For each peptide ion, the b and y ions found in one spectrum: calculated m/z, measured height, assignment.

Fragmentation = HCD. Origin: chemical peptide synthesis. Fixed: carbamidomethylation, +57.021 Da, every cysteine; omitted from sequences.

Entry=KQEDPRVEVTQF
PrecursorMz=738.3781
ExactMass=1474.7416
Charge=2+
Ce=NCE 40
975.526,100.0 [y8]
166.086,35.6 [y1]
501.230,26.0 [b4]
257.161,16.4 [b2]
982.495,13.7 [b8]
294.145,8.2 [y2]
386.203,6.8 [b3]
491.751,6.8 [b8 2+]
395.193,2.7 [y3]
754.384,2.7 [b6]
1081.564,2.7 [b9]
1182.611,2.7 [b10]
541.285,1.4 [b9 2+]

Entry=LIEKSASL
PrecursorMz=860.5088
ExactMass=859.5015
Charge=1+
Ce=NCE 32
505.298,100.0 [y5]
227.175,85.4 [b2]
571.345,80.0 [b5]
642.382,67.3 [b6]
634.341,60.0 [y6]
356.218,47.3 [b3]
484.313,34.5 [b4]
729.414,32.7 [b7]
219.134,5.5 [y2]

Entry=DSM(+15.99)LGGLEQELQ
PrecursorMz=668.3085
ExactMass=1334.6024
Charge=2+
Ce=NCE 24
147.076,100.0 [y1]
260.160,38.0 [y2]
1076.456,29.0 [b10]
350.102,23.0 [b3]
1189.541,21.0 [b11]
690.313,18.0 [b7]
517.262,13.0 [y4]
819.355,13.0 [b8]
873.431,13.0 [y8]
463.186,11.0 [b4]
646.304,10.0 [y5]
947.414,8.0 [b9]
986.515,8.0 [y9]
520.207,7.0 [b5]
389.203,6.0 [y3]
577.229,6.0 [b6]
816.410,5.0 [y7]
759.388,3.0 [y6]

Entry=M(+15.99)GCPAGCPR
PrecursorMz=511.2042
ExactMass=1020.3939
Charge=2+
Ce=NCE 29
657.314,100.0 [y6]
365.095,45.0 [b3]
489.224,10.0 [y4]
409.176,9.0 [y7 2+]
205.064,8.0 [b2]
272.172,7.0 [y2]
329.160,6.0 [y6 2+]
817.344,6.0 [y7]
560.261,5.0 [y5]
874.366,4.0 [y8]
432.202,3.0 [y3]

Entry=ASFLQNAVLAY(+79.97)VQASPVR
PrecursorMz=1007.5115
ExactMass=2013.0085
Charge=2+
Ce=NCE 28
1183.587,100.0 [y10]
1070.503,59.0 [y9]
1282.656,50.0 [y11]
999.466,41.0 [y8]
1467.736,27.0 [y13]
371.240,26.0 [y3]
458.272,22.0 [y4]
1353.693,20.0 [y12]
732.367,19.0 [b7]
756.436,17.0 [y7]
306.145,15.0 [b3]
529.309,14.0 [y5]
419.229,12.0 [b4]
657.368,12.0 [y6]
831.436,10.0 [b8]
175.119,7.0 [y1]
661.330,4.0 [b6]
547.287,3.0 [b5]
944.520,2.0 [b9]
1015.557,2.0 [b10]

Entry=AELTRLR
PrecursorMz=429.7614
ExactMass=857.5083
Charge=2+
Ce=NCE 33
175.119,100.0 [y1]
329.722,61.0 [y5 2+]
201.087,53.0 [b2]
571.320,23.0 [b5]
545.352,21.0 [y4]
394.243,16.0 [y6 2+]
288.203,15.0 [y2]
273.180,11.0 [y4 2+]
658.436,9.0 [y5]
684.404,6.0 [b6]
314.171,5.0 [b3]
787.478,3.0 [y6]
415.219,2.0 [b4]
444.304,2.0 [y3]

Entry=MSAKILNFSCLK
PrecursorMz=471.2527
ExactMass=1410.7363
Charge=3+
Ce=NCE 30
881.455,100.0 [y7]
640.855,84.0 [y11 2+]
507.260,70.0 [y4]
768.371,66.0 [y6]
994.539,63.0 [y8]
654.328,52.0 [y5]
561.821,41.0 [y9 2+]
597.339,24.0 [y10 2+]
420.228,21.0 [y3]
147.113,19.0 [y1]
219.080,13.0 [b2]
260.197,13.0 [y2]
531.296,11.0 [b5]
644.380,8.0 [b6]
758.423,7.0 [b7]
418.212,6.0 [b4]
327.668,5.0 [y5 2+]
1122.634,4.0 [y9]

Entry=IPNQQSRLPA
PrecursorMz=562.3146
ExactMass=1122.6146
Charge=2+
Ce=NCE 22
505.773,100.0 [y9 2+]
187.108,26.0 [y2]
937.521,25.0 [b8]
469.264,13.0 [b8 2+]
913.485,12.0 [y8]
457.246,9.0 [y8 2+]
517.791,7.0 [b9 2+]
543.325,7.0 [y5]
671.383,7.0 [y6]
799.442,6.0 [y7]
824.437,6.0 [b7]
1010.538,6.0 [y9]
211.144,5.0 [b2]
300.192,4.0 [y3]
453.246,4.0 [b4]
581.304,3.0 [b5]
325.187,2.0 [b3]
412.722,2.0 [b7 2+]
456.293,2.0 [y4]

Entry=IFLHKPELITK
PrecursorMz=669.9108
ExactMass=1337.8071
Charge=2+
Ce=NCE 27
700.424,100.0 [y6]
483.293,80.0 [y8 2+]
539.835,76.0 [y9 2+]
248.160,56.0 [y2]
828.519,54.0 [y7]
261.160,52.0 [b2]
613.369,48.0 [y10 2+]
639.398,46.0 [b5]
965.578,44.0 [y8]
511.303,36.0 [b4]
1091.661,35.0 [b9]
1078.662,23.0 [y9]
147.113,17.0 [y1]
978.577,13.0 [b8]
474.329,12.0 [y4]
361.245,11.0 [y3]
596.858,11.0 [b10 2+]
374.244,9.0 [b3]
546.334,9.0 [b9 2+]
865.493,9.0 [b7]
1192.709,8.0 [b10]
489.792,7.0 [b8 2+]
603.371,2.0 [y5]
1225.730,2.0 [y10]
433.250,1.0 [b7 2+]

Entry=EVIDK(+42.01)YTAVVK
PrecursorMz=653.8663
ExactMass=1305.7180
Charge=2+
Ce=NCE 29
965.530,100.0 [y8]
680.398,62.0 [y6]
229.118,60.0 [b2]
1078.614,58.0 [y9]
539.811,39.0 [y9 2+]
850.503,32.0 [y7]
517.334,26.0 [y5]
246.181,19.0 [y2]
147.113,17.0 [y1]
483.269,14.0 [y8 2+]
416.287,13.0 [y4]
425.755,10.0 [y7 2+]
345.250,9.0 [y3]
342.202,3.0 [b3]
627.335,3.0 [b5]
589.345,2.0 [y10 2+]
457.229,1.0 [b4]

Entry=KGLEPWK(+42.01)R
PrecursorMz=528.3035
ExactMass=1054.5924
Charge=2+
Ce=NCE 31
628.357,100.0 [y4]
927.505,82.0 [y7]
757.399,32.0 [y5]
428.250,17.0 [b4]
870.483,17.0 [y6]
175.119,9.0 [y1]
299.208,7.0 [b3]
186.124,6.0 [b2]
314.682,5.0 [y4 2+]
531.304,4.0 [y3]
881.488,3.0 [b7]
345.224,1.0 [y2]
711.382,1.0 [b6]

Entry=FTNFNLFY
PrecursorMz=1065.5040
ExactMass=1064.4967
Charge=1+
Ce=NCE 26
737.362,100.0 [b6]
884.430,49.0 [b7]
624.278,39.0 [b5]
363.166,30.0 [b3]
510.235,30.0 [b4]
329.150,10.0 [y2]